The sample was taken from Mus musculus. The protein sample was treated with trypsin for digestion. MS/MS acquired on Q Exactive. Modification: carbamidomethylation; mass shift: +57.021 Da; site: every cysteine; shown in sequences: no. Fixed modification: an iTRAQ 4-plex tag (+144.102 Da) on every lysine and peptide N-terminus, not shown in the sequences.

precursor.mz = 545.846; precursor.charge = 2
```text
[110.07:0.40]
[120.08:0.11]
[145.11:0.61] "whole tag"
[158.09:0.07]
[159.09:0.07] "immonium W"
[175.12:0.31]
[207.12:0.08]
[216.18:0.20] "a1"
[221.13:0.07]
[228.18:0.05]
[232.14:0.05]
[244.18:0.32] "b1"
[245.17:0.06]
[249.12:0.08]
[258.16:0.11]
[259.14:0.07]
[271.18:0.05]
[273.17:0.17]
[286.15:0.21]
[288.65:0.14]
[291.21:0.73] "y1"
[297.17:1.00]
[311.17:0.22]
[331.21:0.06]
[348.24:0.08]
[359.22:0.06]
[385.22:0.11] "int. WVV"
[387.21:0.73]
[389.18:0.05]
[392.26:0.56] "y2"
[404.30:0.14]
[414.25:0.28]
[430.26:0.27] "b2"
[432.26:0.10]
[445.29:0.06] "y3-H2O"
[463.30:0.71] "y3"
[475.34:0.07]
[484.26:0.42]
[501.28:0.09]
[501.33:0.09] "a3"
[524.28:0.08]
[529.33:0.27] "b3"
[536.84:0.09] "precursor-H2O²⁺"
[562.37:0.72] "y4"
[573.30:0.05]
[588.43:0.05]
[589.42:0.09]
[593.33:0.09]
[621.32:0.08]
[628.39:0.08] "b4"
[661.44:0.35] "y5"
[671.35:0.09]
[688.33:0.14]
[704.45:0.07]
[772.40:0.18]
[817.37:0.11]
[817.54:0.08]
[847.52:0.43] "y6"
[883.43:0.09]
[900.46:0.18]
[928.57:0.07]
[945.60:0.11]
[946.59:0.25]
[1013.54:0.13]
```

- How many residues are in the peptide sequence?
  7 residues long.

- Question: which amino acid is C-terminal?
  Lysine, i.e. K.

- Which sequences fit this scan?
  1. VWVVATK, 0.99

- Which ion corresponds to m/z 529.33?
  m/z: 529.33 | Ion: b3 | Description: the first 3 residues (VWV), charge 1+

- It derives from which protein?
  Platelet-activating factor acetylhydrolase IB subunit beta (Pafah1b1, P63005), residues 260 to 266.